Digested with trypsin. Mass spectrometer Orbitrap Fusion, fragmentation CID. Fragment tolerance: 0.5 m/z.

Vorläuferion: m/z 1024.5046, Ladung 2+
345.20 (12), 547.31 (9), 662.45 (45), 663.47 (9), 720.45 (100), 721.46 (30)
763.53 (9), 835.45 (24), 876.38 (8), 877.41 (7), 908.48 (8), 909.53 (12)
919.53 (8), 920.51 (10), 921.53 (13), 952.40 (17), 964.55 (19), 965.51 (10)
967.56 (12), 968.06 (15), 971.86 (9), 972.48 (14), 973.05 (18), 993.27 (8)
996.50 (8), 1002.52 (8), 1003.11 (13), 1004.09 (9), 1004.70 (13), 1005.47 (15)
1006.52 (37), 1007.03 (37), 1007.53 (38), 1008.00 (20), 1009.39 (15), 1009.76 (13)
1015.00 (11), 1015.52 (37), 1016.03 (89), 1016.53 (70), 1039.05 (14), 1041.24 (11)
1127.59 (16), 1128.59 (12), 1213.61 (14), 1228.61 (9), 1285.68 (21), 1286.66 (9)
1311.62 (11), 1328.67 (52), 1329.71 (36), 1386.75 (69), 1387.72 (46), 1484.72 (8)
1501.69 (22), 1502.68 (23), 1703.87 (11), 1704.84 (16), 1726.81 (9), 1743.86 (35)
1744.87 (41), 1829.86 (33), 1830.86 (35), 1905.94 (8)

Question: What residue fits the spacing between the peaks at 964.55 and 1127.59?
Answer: Here the gap is 163.04, a match for tyrosine (Y) with its residue mass of 163.06.

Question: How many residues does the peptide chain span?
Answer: The peptide is 15 residues long.

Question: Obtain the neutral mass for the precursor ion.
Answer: The expression (m/z − 1.00728) × 2 evaluates to 2046.995 Da.

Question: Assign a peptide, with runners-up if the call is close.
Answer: NK(+304.21)DTGTYEDFVEGLR, 0.99

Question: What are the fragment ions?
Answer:
y3 345.20
b2 547.31
b3 662.45
b3 isotope 663.47
y6 720.45
y6 isotope 721.46
b4 763.53
y7 835.45
b6 921.53
y8 964.55
y8 isotope 965.51
y14²⁺ 967.56
precursor-H2O²⁺ 1015.52
y9 1127.59
y9 isotope 1128.59
b8 1213.61
y10 1228.61
y11 1285.68
y11 isotope 1286.66
b9-NH3 1311.62
b9 1328.67
b9 isotope 1329.71
y12 1386.75
y12 isotope 1387.72
y13-NH3 1484.72
y13 1501.69
y13 isotope 1502.68
b12 1703.87
b13-NH3 1743.86
b13-NH3 isotope 1744.87

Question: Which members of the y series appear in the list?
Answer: y3, y6, y7, y8, y9, y10, y11, y12, y13 and y14.

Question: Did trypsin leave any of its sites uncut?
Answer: Uncut after K2; total 1.

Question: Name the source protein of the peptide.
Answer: Myosin light chain 3 (Myl3, P16409), residues 129 to 143.

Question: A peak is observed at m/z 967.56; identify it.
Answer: Peak at m/z 967.56, assigned y14²⁺: the last 14 residues (KDTGTYEDFVEGLR), charge 2+.